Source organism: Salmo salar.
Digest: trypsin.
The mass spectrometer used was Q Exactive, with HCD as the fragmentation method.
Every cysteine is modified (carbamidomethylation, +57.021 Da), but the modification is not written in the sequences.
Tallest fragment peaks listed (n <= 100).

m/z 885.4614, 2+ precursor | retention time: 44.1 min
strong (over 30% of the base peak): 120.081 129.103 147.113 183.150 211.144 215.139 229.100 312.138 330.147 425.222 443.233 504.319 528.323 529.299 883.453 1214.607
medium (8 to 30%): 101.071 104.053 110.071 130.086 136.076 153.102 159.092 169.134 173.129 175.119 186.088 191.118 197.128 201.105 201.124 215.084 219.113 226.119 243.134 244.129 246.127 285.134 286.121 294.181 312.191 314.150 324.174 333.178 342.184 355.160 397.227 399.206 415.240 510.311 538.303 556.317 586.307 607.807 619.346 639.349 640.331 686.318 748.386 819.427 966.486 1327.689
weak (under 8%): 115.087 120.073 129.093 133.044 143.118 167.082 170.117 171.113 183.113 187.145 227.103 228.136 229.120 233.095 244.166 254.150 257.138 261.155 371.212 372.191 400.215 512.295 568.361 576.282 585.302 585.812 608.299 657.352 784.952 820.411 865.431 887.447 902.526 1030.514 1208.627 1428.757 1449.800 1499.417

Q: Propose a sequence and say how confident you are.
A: LPMTLPSFPEQPVGEK 99%

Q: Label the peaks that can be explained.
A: 147.113 y1; 333.178 y3; 529.299 y5; 657.352 y6; 883.453 y8; 1030.514 y9; 1214.607 y11; 607.807 y11++; 1327.689 y12; 211.144 b2; 342.184 b3; 443.233 b4; 556.317 b5; 129.103 y1-H2O; 130.086 y1-NH3; 639.349 y6-H2O; 640.331 y6-NH3; 820.411 y15-NH3++; 324.174 b3-H2O; 425.222 b4-H2O; 538.303 b5-H2O; 183.150 a2; 415.240 a4; 528.323 a5; 169.134 internal PV-CO; 187.145 internal TL-CO; 197.128 internal PV; 201.105 internal PM-CO; 215.084 internal MT-H2O; 215.139 internal TL; 226.119 internal QP; 227.103 internal PE; 229.100 internal PM; 233.095 internal MT; 254.150 internal PVG; 294.181 internal TLP-H2O; 312.138 internal PMT-H2O; 312.191 internal TLP; 330.147 internal PMT; 355.160 internal PEQ; 686.318 internal PSFPEQ; 101.071 imm Q; 104.053 imm M; 120.081 imm F

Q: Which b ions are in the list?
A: b2, b3, b4 and b5.

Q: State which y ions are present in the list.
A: y1, y3, y5, y6, y8, y9, y11 and y12.